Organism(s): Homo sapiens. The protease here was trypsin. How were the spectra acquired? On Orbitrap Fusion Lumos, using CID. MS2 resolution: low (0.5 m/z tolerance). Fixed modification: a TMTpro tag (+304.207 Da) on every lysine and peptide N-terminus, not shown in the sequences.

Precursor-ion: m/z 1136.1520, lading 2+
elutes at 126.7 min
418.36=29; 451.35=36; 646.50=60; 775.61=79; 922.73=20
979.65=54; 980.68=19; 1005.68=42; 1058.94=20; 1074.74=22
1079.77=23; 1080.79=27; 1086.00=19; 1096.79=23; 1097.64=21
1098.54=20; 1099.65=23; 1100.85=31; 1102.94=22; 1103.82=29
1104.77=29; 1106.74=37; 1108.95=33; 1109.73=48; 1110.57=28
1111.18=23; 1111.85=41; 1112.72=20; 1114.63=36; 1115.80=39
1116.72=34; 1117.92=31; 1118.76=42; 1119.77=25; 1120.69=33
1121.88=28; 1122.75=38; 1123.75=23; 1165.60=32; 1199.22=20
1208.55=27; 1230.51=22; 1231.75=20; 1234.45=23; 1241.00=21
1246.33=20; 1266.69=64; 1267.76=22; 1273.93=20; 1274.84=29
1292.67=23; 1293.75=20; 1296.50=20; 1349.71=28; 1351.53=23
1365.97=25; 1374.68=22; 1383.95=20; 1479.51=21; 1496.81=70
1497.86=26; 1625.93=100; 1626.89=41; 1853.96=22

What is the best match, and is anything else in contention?
IVEPYVTWGFPNLK
Probability correct: 99%

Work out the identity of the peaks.
b(1) 418.36
y(1) 451.35
b(3) 646.50
y(4) 775.61
y(5) 922.73
y(6) 979.65
y(6) M+1 980.68
b(6) 1005.68
b(7) 1106.74
y(7) 1165.60
y(8) 1266.69
y(8) M+1 1267.76
b(8)-H2O 1274.84
b(8) 1292.67
b(8) M+1 1293.75
b(9) 1349.71
y(9) 1365.97
b(10) 1496.81
b(10) M+1 1497.86
y(11) 1625.93
y(11) M+1 1626.89
y(13) 1853.96

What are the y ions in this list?
y1, y4, y5, y6, y7, y8, y9, y11 and y13.

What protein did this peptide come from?
Ribosomal protein uL30-like (RPL7L1, Q6DKI1), residues 142 to 155.